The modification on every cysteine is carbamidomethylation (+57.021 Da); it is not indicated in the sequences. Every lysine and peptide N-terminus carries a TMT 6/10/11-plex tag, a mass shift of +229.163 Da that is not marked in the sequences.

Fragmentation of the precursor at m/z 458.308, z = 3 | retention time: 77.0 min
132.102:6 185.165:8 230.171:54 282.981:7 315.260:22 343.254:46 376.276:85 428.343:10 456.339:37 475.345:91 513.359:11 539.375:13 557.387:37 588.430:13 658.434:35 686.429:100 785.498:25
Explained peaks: y(1) = 376.276, y(2) = 475.345, y(3) = 588.430, b(1) = 343.254, b(2) = 456.339, b(3) = 557.387, b(4) = 686.429, b(5) = 785.498, b(3)-H2O = 539.375, a(1) = 315.260, a(2) = 428.343, a(4) = 658.434, cleaved tag = 230.171
Possible sequences:
* LITEVLVK (confidence 0.99)
Modified residues: only the fixed ones | Chemical formula: C59[13C]8H119N11[15N]2O16 | Matched intensity: 95% | Backbone bonds with an ion: 7 of 7 | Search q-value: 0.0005 | Species: Danio rerio | Stretches of unproven order: none

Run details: Material from Danio rerio was analysed. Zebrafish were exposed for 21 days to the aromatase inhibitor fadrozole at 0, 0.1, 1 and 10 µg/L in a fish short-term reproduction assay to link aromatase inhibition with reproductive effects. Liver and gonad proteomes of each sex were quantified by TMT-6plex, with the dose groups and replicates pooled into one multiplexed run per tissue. Experimental condition: material: liver; time: 21 days exposure. The proteins were cleaved with trypsin. The spectra were recorded on Q Exactive.